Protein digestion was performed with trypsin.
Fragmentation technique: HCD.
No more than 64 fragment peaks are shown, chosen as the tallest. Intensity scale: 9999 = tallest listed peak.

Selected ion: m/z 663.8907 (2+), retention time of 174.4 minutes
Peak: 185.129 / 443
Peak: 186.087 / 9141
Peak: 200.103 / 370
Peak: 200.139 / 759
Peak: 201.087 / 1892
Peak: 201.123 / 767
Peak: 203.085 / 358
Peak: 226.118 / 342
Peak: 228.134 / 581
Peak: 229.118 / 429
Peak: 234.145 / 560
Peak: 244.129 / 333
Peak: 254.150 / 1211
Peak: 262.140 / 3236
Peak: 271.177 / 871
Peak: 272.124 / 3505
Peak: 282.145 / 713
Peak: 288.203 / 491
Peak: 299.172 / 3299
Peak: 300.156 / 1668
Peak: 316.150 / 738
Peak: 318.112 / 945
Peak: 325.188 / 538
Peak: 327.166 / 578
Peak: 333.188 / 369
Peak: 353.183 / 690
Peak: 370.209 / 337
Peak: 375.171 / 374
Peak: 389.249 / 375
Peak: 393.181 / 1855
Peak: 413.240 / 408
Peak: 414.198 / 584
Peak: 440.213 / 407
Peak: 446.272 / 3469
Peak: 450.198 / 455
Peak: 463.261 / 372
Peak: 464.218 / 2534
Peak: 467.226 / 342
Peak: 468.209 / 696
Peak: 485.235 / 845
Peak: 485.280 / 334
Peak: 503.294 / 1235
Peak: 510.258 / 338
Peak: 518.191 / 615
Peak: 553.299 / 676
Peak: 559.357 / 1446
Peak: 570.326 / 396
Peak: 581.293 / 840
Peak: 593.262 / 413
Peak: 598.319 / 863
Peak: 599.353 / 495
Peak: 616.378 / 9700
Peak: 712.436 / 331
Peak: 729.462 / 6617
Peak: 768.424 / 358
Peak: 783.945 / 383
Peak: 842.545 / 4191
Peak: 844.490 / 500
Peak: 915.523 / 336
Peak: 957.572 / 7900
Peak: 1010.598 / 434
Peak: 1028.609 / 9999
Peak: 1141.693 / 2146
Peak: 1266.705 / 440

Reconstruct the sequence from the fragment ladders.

The precursor has m/z 663.8907 and charge 2+, which gives a neutral mass of 1325.767 Da.

y-ion ladder, read starting at the C-terminus, from H2O plus a proton (19.018):
y2 288.203: +269.185 = possibly L/I + R (order not shown)
y3 389.249: +101.046 = T
y4 446.272: +57.023 = G
y5 559.357: +113.085 = L/I
y6 616.378: +57.021 = G
y7 729.462: +113.084 = L/I
y8 842.545: +113.083 = L/I
y9 957.572: +115.027 = D
y10 1028.609: +71.037 = A
y11 1141.693: +113.084 = L/I
Last y ion to MH+: 185.08 = possibly A + N, or G + Q (order not shown)

b series | from N-terminus | start H+ (1.007):
b2 186.087: +185.080 = possibly A + N, or G + Q (order not shown)
b3 299.172: +113.085 = L/I
b4 370.209: +71.037 = A
b5 485.235: +115.026 = D
b6 598.319: +113.084 = L/I
b8 768.424: +170.105 = possibly A + V, or G + L/I (order not shown)

These singly charged ions give only part of the sequence: <185.080>LADLLGLGT<269.185>. L = Leu or Ile.

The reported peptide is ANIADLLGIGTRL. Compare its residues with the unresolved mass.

185.080: AN, 185.080 by calculation
269.185: RL, 269.185 by calculation
The peptide's calculated mass is 1325.767 Da.

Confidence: high, 99%
Annotation: internal IA = 185.129, b2 = 186.087, internal NI-CO = 200.139, internal DL-CO = 201.123, internal NI = 228.134, internal DL = 229.118, a3 = 271.177, b3-NH3 = 282.145, y2 = 288.203, b3 = 299.172, internal IAD = 300.156, b4-NH3 = 353.183, b4 = 370.209, y3 = 389.249, internal IADL = 413.240, internal NIAD = 414.198, y4 = 446.272, b5-H2O = 467.226, b5-NH3 = 468.209, b5 = 485.235, y5 = 559.357, a6 = 570.326, b6-NH3 = 581.293, b6 = 598.319, y6-NH3 = 599.353, y6 = 616.378, y7-NH3 = 712.436, y7 = 729.462, b8 = 768.424, y8 = 842.545, y9 = 957.572, y10-H2O = 1010.598, y10 = 1028.609, y11 = 1141.693